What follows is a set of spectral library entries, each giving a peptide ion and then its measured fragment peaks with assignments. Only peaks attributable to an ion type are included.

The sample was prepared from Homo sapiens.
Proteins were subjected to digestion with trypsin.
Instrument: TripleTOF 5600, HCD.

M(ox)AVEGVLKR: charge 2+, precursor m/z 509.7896
BEGIN PEAKS
    155.081 -> I=135 (b2-CH4SO+)
    175.119 -> I=851 (y1+)
    191.085 -> I=789 (a2+)
    219.080 -> I=569 (b2+)
    242.186 -> I=139 (int LK)
    254.149 -> I=284 (b3-CH4SO+)
    286.140 -> I=162 (int VEG)
    303.217 -> I=137 (y2+)
    318.149 -> I=465 (b3+)
    416.299 -> I=156 (y3+)
    572.388 -> I=896 (y5+)
    683.416 -> I=212 (y6-H2O+)
    701.429 -> I=999 (y6+)
    800.495 -> I=621 (y7+)
    871.532 -> I=288 (y8+)
END PEAKS
Certainty: 99%